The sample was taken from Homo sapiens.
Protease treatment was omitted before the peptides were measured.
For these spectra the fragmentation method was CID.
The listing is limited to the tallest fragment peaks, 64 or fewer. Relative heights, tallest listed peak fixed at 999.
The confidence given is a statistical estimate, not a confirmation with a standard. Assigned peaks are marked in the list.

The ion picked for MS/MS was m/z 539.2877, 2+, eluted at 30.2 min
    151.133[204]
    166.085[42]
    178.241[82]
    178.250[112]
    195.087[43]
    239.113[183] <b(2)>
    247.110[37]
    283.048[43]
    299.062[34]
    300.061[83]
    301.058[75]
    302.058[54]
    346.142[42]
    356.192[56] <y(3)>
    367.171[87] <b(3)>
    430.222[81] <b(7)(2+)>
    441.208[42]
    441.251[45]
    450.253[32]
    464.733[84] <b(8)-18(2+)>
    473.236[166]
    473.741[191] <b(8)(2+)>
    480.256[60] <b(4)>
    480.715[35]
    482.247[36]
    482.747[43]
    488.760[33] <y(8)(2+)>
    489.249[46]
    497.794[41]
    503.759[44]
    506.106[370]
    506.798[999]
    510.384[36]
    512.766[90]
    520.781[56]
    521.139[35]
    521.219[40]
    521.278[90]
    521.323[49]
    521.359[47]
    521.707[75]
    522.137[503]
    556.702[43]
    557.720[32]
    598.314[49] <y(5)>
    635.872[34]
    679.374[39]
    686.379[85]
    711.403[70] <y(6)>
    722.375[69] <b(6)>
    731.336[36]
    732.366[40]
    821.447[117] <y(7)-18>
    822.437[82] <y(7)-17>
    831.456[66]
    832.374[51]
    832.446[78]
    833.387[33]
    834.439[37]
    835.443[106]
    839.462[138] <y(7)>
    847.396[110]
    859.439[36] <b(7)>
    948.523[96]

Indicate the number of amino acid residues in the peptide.
9 residues in total.

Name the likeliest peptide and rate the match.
{"THQLLEHSL": 0.99}